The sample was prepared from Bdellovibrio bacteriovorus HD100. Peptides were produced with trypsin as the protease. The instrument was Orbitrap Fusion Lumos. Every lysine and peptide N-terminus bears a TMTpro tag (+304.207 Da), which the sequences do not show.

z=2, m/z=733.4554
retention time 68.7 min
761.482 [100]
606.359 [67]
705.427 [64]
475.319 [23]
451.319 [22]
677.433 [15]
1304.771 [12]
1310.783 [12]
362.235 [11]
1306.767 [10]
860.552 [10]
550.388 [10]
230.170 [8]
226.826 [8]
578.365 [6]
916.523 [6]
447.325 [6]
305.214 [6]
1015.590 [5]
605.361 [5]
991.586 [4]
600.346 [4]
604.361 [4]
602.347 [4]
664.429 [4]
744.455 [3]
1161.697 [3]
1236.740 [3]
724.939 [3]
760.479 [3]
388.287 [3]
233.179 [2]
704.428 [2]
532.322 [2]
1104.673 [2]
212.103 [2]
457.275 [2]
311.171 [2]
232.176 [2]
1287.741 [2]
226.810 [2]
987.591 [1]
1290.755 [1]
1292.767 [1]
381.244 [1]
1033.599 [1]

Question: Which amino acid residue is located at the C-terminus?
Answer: That is lysine (K).

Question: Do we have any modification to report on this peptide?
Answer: No modifications to list.

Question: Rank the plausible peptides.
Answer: GLMVPNVK, secure, 99%

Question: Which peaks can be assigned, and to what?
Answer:
| m/z | ion |
|---|---|
| 212.103 | internal PN |
| 305.214 | cleaved tag |
| 311.171 | internal VPN |
| 362.235 | b1 |
| 381.244 | y4++ |
| 447.325 | a2 |
| 451.319 | y1 |
| 475.319 | b2 |
| 550.388 | y2 |
| 578.365 | a3 |
| 606.359 | b3 |
| 664.429 | y3 |
| 677.433 | a4 |
| 705.427 | b4 |
| 724.939 | parent-NH3++ |
| 744.455 | y4-NH3 |
| 761.482 | y4 |
| 860.552 | y5 |
| 916.523 | b6 |
| 987.591 | a7 |
| 991.586 | y6 |
| 1015.590 | b7 |
| 1104.673 | y7 |

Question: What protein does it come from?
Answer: Dihydrolipoyllysine-residue succinyltransferase component of 2-oxoglutarate dehydrogenase complex (sucB, Q6MJP1), residues 292 to 299.

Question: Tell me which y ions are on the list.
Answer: y1, y2, y3, y4, y5, y6 and y7.

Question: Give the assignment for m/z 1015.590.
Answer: m/z 1015.590 represents b7, namely the first 7 residues (GLMVPNV), charge 1+.